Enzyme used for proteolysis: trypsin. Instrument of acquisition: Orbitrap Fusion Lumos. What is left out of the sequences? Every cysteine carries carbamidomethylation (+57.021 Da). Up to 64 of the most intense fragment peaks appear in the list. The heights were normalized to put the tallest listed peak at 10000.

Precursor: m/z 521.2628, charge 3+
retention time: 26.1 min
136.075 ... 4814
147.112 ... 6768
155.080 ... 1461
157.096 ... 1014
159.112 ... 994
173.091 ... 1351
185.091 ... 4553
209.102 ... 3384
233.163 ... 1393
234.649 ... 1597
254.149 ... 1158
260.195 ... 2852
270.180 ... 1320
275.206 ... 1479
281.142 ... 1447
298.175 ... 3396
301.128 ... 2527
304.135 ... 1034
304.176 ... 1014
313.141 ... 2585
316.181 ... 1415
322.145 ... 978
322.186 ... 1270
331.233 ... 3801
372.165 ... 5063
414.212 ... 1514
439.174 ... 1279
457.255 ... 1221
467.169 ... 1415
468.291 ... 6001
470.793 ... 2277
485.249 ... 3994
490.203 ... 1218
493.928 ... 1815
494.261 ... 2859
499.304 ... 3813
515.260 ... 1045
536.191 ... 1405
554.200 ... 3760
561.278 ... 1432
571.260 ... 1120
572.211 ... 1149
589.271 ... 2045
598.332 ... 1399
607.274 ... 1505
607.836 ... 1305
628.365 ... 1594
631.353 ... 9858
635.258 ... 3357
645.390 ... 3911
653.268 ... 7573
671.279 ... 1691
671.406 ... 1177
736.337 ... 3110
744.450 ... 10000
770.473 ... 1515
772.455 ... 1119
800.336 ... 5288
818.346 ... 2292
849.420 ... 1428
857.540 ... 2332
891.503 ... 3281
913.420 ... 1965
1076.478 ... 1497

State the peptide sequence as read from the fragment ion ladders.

The precursor ion (m/z 521.2628, charge 3+) has a neutral mass of 1560.767 Da.

In the y series, reading runs from the C-terminus and begins at water plus a proton (19.018):
y1 147.112: +128.094 = K
y2 260.195: +113.083 = L/I
y3 331.233: +71.038 = A
y4 468.291: +137.058 = H
y5 631.353: +163.062 = Y
y7 891.503: +260.150 = possibly F + L/I
Beyond the last y ion, up to the whole peptide (MH+): 670.27 = a gap that this step does not resolve

b ladder (N-terminus first), start = proton (1.007):
b? 572.211: +571.204 = a gap that this step does not resolve
b? 671.279: +99.068 = V
b? 818.346: +147.067 = F

Across the two ladders, b 818.346 to the complement of y 631.353: 113.08 = L/I

So far the sequence reads [gap 571.204]VFLYHALK, with masses in place of the unread parts. I and L are not distinguished.

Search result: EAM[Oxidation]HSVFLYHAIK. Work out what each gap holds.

EAM[Oxidation]HS weighs 571.206, for the gap of 571.204.
Calculated mass 1560.776 Da; observed 1560.767 Da.

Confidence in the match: confident
Ion assignments:
- 147.112: y1
- 260.195: y2
- 331.233: y3
- 468.291: y4
- 234.649: y4++
- 631.353: y5
- 316.181: y5++
- 891.503: y7
- 607.836: y10++
- 572.211: b5
- 671.279: b6
- 818.346: b7
- 467.169: b4-H2O
- 554.200: b5-H2O
- 653.268: b6-H2O
- 800.336: b7-H2O
- 913.420: b8-H2O
- 1076.478: b9-H2O
- 607.274: b10-H2O++
- 173.091: a2
- 515.260: precursor-H2O+++
- 209.102: internal HA
- 301.128: internal YH
- 322.186: internal HAI
- 372.165: internal YHA
- 414.212: internal LYH
- 485.249: internal LYHA
- 561.278: internal FLYH
- 136.075: imm(Y)